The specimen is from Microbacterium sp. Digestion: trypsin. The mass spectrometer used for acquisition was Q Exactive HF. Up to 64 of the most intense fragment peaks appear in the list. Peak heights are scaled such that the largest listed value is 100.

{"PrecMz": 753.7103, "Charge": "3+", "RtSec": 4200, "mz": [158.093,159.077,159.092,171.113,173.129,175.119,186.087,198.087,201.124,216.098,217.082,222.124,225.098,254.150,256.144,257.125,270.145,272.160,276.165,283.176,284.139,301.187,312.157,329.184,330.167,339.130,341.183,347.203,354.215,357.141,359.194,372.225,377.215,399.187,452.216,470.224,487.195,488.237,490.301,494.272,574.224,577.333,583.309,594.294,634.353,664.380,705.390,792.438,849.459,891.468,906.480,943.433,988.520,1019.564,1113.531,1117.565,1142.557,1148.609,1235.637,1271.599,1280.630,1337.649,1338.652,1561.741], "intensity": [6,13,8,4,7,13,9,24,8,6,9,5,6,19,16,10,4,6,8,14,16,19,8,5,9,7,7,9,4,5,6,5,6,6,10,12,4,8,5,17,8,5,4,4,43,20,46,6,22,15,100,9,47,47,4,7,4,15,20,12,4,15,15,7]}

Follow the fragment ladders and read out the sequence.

The 3+ precursor at m/z 753.7103 corresponds to a neutral mass of 2258.109 Da.

y series read C-terminus first; origin at water plus a proton (19.018):
y1 175.119: +156.101 = R
y2 276.165: +101.046 = T
y3 377.215: +101.050 = T
y4 490.301: +113.086 = L/I
y5 577.333: +87.032 = S
y6 634.353: +57.020 = G
y7 705.390: +71.037 = A
y8 891.468: +186.078 = W
y9 988.520: +97.052 = P
y10 1117.565: +129.045 = E
y11 1280.630: +163.065 = Y
y12 1337.649: +57.019 = G
y14 1561.741: +224.092 = a gap, perhaps H + S
Gap from the last y ion to MH+: 697.38 = an open gap

Take a proton (1.007) as the start and read the b series from the N-terminus:
b2 159.077: +158.070 = a gap, perhaps A + S, or G + T
b3 216.098: +57.021 = G
b4 329.184: +113.086 = L/I
b? 1142.557: +813.373 = an open gap
b? 1271.599: +129.042 = E

b 329.184 plus y 1561.741 differs from the neutral mass plus two protons by 369.20 = an open gap

Result: (158.070 Da)GL(369.20 Da)(224.092 Da)GYEPWAGSLTTR, incomplete where a mass is shown. Each L may be isoleucine.

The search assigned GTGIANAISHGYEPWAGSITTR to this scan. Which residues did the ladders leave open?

GT accounts for the 158.070 gap (calc. 158.069).
ANAI accounts for the 369.20 gap (calc. 369.201).
SH accounts for the 224.092 gap (calc. 224.091).
Whole peptide: calculated 2258.108 Da, measured 2258.109.

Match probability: 99%
Peak identities: 158.093 (y1-NH3), 159.077 (b2), 159.092 (Imm-W), 175.119 (y1), 198.087 (b3-H2O), 216.098 (b3), 254.150 (internal-TGI-H2O), 257.125 (internal-ANA), 272.160 (internal-TGI), 276.165 (y2), 301.187 (a4), 329.184 (b4), 359.194 (internal-GSIT), 377.215 (y3), 487.195 (internal-HGYE), 490.301 (y4), 577.333 (y5), 634.353 (y6), 705.390 (y7), 891.468 (y8), 988.520 (y9), 1117.565 (y10), 1142.557 (b12), 1271.599 (b13), 1280.630 (y11), 1337.649 (y12), 1338.652 (y12 13C), 1561.741 (y14)